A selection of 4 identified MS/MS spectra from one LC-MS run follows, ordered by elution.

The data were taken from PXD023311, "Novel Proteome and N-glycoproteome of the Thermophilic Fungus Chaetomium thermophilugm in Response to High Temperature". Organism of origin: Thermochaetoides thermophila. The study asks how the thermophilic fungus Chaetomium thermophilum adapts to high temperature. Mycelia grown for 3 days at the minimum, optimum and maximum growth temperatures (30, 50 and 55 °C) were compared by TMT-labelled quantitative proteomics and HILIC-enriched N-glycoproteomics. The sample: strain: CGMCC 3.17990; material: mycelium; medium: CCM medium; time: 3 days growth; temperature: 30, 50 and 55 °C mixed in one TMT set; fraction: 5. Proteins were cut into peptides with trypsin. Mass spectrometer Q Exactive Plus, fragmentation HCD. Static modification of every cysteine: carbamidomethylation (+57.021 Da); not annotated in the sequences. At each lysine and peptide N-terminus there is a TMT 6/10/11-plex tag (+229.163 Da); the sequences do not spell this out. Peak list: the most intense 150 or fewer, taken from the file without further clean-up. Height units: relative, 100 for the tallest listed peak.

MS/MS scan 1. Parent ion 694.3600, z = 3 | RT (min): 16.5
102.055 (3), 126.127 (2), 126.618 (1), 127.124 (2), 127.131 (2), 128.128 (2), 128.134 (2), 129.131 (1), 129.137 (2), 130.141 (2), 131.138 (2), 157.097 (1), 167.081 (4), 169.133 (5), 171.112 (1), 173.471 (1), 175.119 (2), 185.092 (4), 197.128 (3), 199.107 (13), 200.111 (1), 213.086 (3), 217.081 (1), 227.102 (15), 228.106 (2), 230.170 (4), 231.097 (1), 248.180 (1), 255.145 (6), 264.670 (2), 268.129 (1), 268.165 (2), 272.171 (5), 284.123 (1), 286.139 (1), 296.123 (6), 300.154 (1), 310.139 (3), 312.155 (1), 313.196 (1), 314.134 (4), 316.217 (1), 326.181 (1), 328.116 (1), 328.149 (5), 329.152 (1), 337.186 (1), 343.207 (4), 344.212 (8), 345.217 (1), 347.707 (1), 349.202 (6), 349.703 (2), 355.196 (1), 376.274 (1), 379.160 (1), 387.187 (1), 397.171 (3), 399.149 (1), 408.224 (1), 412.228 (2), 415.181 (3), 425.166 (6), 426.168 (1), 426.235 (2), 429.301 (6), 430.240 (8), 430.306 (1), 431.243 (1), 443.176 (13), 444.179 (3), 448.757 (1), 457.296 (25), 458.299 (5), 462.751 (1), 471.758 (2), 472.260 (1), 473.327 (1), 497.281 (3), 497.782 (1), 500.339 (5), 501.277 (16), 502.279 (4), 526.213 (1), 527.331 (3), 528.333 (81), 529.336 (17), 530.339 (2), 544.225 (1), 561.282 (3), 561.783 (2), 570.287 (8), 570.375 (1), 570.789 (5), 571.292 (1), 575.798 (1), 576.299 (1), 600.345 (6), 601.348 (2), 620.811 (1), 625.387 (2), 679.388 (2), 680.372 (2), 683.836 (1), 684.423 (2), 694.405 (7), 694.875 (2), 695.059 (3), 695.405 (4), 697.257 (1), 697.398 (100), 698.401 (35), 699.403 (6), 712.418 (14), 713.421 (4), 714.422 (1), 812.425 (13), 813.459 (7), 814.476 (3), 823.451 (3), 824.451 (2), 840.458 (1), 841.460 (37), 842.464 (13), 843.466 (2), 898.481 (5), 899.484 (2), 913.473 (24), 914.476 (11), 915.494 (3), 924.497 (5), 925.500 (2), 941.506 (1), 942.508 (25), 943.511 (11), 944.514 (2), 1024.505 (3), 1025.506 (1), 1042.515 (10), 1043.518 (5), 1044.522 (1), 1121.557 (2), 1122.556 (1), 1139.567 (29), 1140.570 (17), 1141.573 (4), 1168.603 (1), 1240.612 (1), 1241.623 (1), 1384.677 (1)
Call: NLAPSETPETDPVASAPR
Reliability: 99%
Observed mass: 2080.058 Da
Ion assignments:
imm(E)	102.055
reporter	126.127
reporter	127.124
reporter	127.131
reporter	128.128
reporter	128.134
reporter	129.131
reporter	129.137
reporter	130.141
reporter	131.138
int(PS-CO)	157.097
int(PS-H2O)	167.081
int(PV-CO)	169.133
int(VA)	171.112
y1	175.119
int(PS)	185.092
int(PV)	197.128
int(TP)	199.107
int(TP) isotope	200.111
int(DP)	213.086
int(SE)	217.081
int(PE)	227.102
int(PE) isotope	228.106
tag ion	230.170
int(ET)	231.097
y2-NH3	255.145
int(PVA)	268.165
y2	272.171
int(PSE-H2O)	296.123
int(ETP-H2O)	310.139
int(DPV)	312.155
int(PSE)	314.134
a1	316.217
y3-NH3	326.181
int(ETP)	328.149
int(ETP) isotope	329.152
y3	343.207
b1	344.212
b1 isotope	345.217
y7²⁺	349.202
y7²⁺ isotope	349.703
int(PVAS)	355.196
y4-H2O	412.228
int(PSET)	415.181
int(PVASA)	426.235
a2	429.301
y4	430.240
a2 isotope	430.306
y4 isotope	431.243
int(PETD)	443.176
int(PETD) isotope	444.179
b2	457.296
b2 isotope	458.299
a3	500.339
y5	501.277
y5 isotope	502.279
b3	528.333
b3 isotope	529.336
b3 2nd isotope	530.339
y11-H2O²⁺	561.282
y11-H2O²⁺ isotope	561.783
y11²⁺	570.287
y11²⁺ isotope	570.789
y11²⁺ 2nd isotope	571.292
y6	600.345
y6 isotope	601.348
y12²⁺	620.811
b4	625.387
y7-H2O	679.388
y7-NH3	680.372
a5	684.423
y7	697.398
y7 isotope	698.401
y7 2nd isotope	699.403
b5	712.418
b5 isotope	713.421
b5 2nd isotope	714.422
y8	812.425
b6-H2O	823.451
b6-H2O isotope	824.451
b6	841.460
b6 isotope	842.464
b6 2nd isotope	843.466
y9	913.473
y9 isotope	914.476
b7-H2O	924.497
b7-H2O isotope	925.500
b7	942.508
b7 isotope	943.511
b7 2nd isotope	944.514
y10-H2O	1024.505
y10-H2O isotope	1025.506
y10	1042.515
y10 isotope	1043.518
y10 2nd isotope	1044.522
y11-H2O	1121.557
y11-H2O isotope	1122.556
y11	1139.567
y11 isotope	1140.570
y11 2nd isotope	1141.573
b9	1168.603
y12	1240.612
y12 isotope	1241.623
b11	1384.677

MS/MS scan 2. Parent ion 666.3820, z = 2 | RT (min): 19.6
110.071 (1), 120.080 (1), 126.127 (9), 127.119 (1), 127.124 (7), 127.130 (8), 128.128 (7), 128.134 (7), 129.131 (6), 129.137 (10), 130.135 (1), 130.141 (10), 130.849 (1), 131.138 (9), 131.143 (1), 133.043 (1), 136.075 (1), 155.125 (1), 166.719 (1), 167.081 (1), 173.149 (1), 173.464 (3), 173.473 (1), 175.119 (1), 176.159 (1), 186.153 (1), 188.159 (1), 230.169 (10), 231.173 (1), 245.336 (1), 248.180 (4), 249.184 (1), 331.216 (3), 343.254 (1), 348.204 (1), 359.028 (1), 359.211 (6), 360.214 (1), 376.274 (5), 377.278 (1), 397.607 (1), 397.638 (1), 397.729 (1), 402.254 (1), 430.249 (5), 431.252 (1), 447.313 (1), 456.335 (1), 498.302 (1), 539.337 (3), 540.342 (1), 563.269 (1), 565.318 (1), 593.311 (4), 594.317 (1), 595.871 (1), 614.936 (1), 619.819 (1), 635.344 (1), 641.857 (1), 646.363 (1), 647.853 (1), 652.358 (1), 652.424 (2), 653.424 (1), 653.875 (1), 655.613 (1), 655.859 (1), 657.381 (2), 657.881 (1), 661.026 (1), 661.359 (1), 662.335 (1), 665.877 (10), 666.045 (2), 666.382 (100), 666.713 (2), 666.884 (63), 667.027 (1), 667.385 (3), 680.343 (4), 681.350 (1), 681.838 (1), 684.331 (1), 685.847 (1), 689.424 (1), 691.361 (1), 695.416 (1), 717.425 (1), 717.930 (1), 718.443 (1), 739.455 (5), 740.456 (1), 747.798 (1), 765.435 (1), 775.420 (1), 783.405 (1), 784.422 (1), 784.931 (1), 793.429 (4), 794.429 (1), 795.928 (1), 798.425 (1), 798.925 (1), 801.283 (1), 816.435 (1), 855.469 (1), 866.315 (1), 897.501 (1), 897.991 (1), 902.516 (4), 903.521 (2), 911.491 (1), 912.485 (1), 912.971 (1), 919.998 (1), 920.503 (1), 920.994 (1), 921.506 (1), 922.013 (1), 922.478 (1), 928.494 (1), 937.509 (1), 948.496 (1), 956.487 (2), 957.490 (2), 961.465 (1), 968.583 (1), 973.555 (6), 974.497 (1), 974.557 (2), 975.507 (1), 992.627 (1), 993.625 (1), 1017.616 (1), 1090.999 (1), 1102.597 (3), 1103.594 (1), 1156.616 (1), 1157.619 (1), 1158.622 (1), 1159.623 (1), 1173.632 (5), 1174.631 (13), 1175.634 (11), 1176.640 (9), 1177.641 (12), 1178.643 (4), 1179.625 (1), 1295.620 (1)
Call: EAYSLYK
Reliability: 99%
Observed mass: 1330.749 Da
Ion assignments:
reporter	126.127
reporter	127.119
reporter	127.124
reporter	127.130
reporter	128.128
reporter	128.134
reporter	129.131
reporter	129.137
reporter	130.135
reporter	130.141
reporter	131.138
reporter	131.143
imm(Y)	136.075
tag ion	230.169
tag ion isotope	231.173
a1	331.216
b1	359.211
b1 isotope	360.214
y1	376.274
y1 isotope	377.278
a2	402.254
b2	430.249
b2 isotope	431.252
y2	539.337
y2 isotope	540.342
a3	565.318
b3	593.311
b3 isotope	594.317
y3	652.424
y3 isotope	653.424
precursor-H2O²⁺	657.381
precursor-H2O²⁺ isotope	657.881
b4-H2O	662.335
precursor²⁺	666.382
precursor²⁺ isotope	666.884
precursor²⁺ 2nd isotope	667.385
b4	680.343
b4 isotope	681.350
y4	739.455
y4 isotope	740.456
a5	765.435
b5-H2O	775.420
b5	793.429
b5 isotope	794.429
y5	902.516
y5 isotope	903.521
a6	928.494
b6	956.487
b6 isotope	957.490
y6	973.555
y6 isotope	974.557

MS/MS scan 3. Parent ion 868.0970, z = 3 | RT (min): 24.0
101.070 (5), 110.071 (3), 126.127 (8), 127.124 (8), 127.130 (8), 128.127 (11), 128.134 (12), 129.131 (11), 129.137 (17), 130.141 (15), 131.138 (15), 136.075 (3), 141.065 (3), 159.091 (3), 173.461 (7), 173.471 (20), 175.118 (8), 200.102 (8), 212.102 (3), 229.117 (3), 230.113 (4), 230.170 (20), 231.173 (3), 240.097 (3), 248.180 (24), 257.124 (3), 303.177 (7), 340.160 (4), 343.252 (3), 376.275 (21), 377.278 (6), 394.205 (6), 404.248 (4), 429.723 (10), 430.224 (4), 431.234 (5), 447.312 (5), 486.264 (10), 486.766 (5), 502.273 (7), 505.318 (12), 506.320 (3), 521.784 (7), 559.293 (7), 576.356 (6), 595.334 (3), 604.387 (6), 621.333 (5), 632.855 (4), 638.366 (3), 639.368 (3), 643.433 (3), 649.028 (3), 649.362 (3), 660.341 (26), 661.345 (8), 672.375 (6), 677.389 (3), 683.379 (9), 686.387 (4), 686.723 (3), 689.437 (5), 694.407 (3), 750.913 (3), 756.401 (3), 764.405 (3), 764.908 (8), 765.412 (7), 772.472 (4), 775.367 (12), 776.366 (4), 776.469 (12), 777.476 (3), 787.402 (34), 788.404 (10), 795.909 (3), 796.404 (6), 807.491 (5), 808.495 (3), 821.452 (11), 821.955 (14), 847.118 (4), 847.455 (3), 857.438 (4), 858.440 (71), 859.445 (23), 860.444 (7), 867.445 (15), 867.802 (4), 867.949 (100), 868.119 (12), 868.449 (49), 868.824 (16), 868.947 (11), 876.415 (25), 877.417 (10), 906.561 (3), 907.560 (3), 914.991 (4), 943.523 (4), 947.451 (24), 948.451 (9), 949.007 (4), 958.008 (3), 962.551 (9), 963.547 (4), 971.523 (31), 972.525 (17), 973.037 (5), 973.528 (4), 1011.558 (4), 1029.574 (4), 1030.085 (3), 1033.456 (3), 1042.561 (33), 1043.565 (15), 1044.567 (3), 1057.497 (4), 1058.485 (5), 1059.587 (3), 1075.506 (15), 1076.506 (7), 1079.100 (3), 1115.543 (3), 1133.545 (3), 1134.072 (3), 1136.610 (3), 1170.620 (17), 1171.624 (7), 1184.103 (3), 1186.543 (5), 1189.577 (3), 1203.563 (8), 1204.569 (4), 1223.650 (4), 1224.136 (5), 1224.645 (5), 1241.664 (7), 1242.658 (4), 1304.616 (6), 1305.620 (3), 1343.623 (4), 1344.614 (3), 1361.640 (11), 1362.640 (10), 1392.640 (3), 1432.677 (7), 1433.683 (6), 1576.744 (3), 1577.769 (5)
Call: EAELDALAQAGTQQATDGTAQQR
Reliability: 99%
Observed mass: 2601.269 Da
Ion assignments:
imm(Q)	101.070
reporter	126.127
reporter	127.124
reporter	127.130
reporter	128.127
reporter	128.134
reporter	129.131
reporter	129.137
reporter	130.141
reporter	131.138
y1	175.118
int(AQ)	200.102
int(TQ-H2O)	212.102
int(LD)	229.117
int(TQ)	230.113
tag ion	230.170
tag ion isotope	231.173
int(QQ)	257.124
y2	303.177
y3	431.234
y4	502.273
b3	559.293
y6	660.341
y6 isotope	661.345
b4	672.375
y7	775.367
y7 isotope	776.366
b5	787.402
b5 isotope	788.404
b6	858.440
b6 isotope	859.445
b6 2nd isotope	860.444
y8	876.415
y8 isotope	877.417
a7	943.523
y9	947.451
y9 isotope	948.451
b7	971.523
b7 isotope	972.525
b7 2nd isotope	973.528
b8	1042.561
b8 isotope	1043.565
b8 2nd isotope	1044.567
y10-H2O	1057.497
y10-NH3	1058.485
y10	1075.506
y10 isotope	1076.506
b9	1170.620
b9 isotope	1171.624
y11-NH3	1186.543
y11	1203.563
y11 isotope	1204.569
b10-H2O	1223.650
b10-H2O isotope	1224.645
b10	1241.664
b10 isotope	1242.658
y12	1304.616
y12 isotope	1305.620
y13-H2O	1343.623
y13	1361.640
y13 isotope	1362.640
y14	1432.677
y14 isotope	1433.683

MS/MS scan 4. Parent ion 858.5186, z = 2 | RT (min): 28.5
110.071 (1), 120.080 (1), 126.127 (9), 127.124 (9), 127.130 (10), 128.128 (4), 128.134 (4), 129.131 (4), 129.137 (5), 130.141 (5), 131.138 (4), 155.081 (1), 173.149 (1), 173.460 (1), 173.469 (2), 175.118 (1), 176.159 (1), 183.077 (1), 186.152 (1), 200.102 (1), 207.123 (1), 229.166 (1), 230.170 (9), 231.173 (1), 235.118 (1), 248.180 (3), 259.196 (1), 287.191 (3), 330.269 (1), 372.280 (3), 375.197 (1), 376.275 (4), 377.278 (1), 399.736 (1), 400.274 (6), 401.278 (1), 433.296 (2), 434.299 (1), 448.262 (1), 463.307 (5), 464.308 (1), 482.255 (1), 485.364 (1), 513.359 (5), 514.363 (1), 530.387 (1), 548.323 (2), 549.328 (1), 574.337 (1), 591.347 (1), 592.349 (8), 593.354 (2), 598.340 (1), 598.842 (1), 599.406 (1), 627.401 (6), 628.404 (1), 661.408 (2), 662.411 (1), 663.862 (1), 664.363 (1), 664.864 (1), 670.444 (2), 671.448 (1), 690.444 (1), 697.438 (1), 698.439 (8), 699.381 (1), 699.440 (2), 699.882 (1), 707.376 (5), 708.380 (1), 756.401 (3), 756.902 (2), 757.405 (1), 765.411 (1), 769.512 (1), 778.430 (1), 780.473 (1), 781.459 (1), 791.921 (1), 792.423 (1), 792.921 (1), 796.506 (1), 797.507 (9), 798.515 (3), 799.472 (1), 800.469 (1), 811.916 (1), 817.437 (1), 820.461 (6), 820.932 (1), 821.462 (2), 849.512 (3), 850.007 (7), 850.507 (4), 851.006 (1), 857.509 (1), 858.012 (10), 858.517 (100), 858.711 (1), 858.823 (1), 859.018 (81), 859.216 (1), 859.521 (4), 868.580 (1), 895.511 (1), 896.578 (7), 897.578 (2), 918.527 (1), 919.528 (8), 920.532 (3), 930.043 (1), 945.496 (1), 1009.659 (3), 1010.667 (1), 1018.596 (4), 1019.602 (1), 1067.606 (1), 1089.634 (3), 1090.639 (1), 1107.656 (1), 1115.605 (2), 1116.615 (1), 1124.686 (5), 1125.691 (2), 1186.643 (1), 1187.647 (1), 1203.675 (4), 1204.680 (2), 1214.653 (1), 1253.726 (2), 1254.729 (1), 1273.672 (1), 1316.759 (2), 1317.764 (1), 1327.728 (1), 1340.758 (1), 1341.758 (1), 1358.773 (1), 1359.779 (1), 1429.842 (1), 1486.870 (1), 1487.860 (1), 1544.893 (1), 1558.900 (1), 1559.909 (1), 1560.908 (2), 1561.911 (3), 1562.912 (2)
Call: GLLNAVVIDESK
Reliability: 99%
Observed mass: 1715.023 Da
Ion assignments:
reporter	126.127
reporter	127.124
reporter	127.130
reporter	128.128
reporter	128.134
reporter	129.131
reporter	129.137
reporter	130.141
reporter	131.138
tag ion	230.170
tag ion isotope	231.173
a1	259.196
b1	287.191
a2	372.280
y1	376.275
y1 isotope	377.278
b2	400.274
b2 isotope	401.278
y2	463.307
y2 isotope	464.308
a3	485.364
b3	513.359
b3 isotope	514.363
y3-H2O	574.337
y3	592.349
y3 isotope	593.354
a4	599.406
b4	627.401
b4 isotope	628.404
a5	670.444
a5 isotope	671.448
b5	698.439
b5 isotope	699.440
y4	707.376
y4 isotope	708.380
a6	769.512
b6-NH3	780.473
b6	797.507
b6 isotope	798.515
y5	820.461
y5 isotope	821.462
precursor-H2O²⁺	849.512
precursor-NH3²⁺	850.007
precursor-NH3²⁺ isotope	850.507
precursor-NH3²⁺ 2nd isotope	851.006
precursor²⁺	858.517
precursor²⁺ isotope	859.018
precursor²⁺ 2nd isotope	859.521
a7	868.580
b7	896.578
b7 isotope	897.578
y6	919.528
y6 isotope	920.532
b8	1009.659
b8 isotope	1010.667
y7	1018.596
y7 isotope	1019.602
y8	1089.634
y8 isotope	1090.639
b9-NH3	1107.656
b9	1124.686
b9 isotope	1125.691
y9-NH3	1186.643
y9-NH3 isotope	1187.647
y9	1203.675
y9 isotope	1204.680
b10	1253.726
b10 isotope	1254.729
y10	1316.759
y10 isotope	1317.764
b11	1340.758
b11 isotope	1341.758
y11	1429.842